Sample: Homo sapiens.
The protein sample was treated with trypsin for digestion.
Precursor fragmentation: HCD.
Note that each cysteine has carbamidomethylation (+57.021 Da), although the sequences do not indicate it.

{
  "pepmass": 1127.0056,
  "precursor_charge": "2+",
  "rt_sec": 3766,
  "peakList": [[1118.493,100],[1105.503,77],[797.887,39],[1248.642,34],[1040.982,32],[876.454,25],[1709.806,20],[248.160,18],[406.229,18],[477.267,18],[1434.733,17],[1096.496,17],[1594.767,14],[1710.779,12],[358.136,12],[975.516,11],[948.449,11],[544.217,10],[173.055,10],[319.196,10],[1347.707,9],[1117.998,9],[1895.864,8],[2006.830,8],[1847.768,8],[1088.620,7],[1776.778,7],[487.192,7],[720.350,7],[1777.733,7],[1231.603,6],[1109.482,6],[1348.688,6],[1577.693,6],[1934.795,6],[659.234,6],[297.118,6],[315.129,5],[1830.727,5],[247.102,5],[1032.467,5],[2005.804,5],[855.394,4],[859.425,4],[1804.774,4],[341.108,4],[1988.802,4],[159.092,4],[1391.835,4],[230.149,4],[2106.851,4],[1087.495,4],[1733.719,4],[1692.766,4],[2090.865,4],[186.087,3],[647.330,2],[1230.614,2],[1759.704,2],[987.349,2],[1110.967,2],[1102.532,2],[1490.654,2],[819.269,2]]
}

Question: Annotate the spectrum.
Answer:
* 248.160 = y2
* 319.196 = y3
* 406.229 = y4
* 477.267 = y5
* 720.350 = y7
* 876.454 = y8
* 975.516 = y9
* 1088.620 = y10
* 1248.642 = y11
* 1347.707 = y12
* 1434.733 = y13
* 1594.767 = y14
* 797.887 = y14(2+)
* 1709.806 = y15
* 855.394 = y15(2+)
* 1895.864 = y16
* 948.449 = y16(2+)
* 1040.982 = y18(2+)
* 173.055 = b1
* 358.136 = b3
* 544.217 = b4
* 659.234 = b5
* 819.269 = b6
* 1776.778 = b14
* 1847.768 = b15
* 1934.795 = b16
* 230.149 = y2-H2O
* 859.425 = y8-NH3
* 1230.614 = y11-H2O
* 1231.603 = y11-NH3
* 1692.766 = y15-NH3
* 1032.467 = y18-NH3(2+)
* 341.108 = b3-NH3
* 987.349 = b8-H2O
* 1759.704 = b14-NH3
* 1830.727 = b15-NH3
* 1988.802 = b17-NH3
* 1117.998 = precursor-H2O(2+)
* 1118.493 = precursor-NH3(2+)
* 186.087 = internal GQ
* 297.118 = internal NEA-H2O
* 315.129 = internal NEA
* 487.192 = internal GQWD
* 159.092 = W immonium

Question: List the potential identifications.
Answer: (carb)-EGQWDCSVCLVRNEASATK [99%]

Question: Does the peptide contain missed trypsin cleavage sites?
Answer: The chain stayed uncut after R12, which makes 1.

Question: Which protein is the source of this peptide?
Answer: E3 SUMO-protein ligase RanBP2 (RANBP2, P49792), residues 1607 to 1625.

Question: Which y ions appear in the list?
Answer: y2, y3, y4, y5, y7, y8, y9, y10, y11, y12, y13, y14, y15, y16 and y18.

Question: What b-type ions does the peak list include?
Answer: b1, b3, b4, b5, b6, b14, b15 and b16.